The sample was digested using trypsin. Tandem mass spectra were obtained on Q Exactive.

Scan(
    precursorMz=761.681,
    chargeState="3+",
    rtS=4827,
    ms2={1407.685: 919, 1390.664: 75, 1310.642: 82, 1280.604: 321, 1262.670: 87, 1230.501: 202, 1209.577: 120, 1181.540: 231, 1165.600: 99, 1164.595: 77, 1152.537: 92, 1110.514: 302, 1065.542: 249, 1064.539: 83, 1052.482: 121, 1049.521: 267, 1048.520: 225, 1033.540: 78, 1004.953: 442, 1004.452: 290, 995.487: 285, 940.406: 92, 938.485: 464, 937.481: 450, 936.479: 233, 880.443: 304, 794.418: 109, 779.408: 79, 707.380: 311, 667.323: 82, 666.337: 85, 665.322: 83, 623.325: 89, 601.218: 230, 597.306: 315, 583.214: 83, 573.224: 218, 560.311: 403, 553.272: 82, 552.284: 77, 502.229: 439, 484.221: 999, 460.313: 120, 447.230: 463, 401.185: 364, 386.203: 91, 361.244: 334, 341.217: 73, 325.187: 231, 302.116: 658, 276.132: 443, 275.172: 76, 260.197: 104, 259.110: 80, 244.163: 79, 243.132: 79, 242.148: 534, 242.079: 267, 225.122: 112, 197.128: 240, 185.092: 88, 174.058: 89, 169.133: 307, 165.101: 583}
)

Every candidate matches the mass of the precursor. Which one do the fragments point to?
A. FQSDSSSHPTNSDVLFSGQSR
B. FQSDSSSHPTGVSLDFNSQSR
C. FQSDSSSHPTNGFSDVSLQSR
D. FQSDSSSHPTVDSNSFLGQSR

D: FQSDSSSHPTVDSNSFLGQSR.

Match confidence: 99%
Peaks accounted for:
447.230: y4
560.311: y5 +L
707.380: y6 +F
794.418: y7 +S
995.487: y9 +SN
1110.514: y10 +D
1209.577: y11 +V
1310.642: y12 +T
1407.685: y13 +P
1004.452: y19^2
276.132: b2 +FQ
1390.664: y13-NH3
259.110: b2-NH3
386.203: internal-LGQS
1004.953: y19^2 13C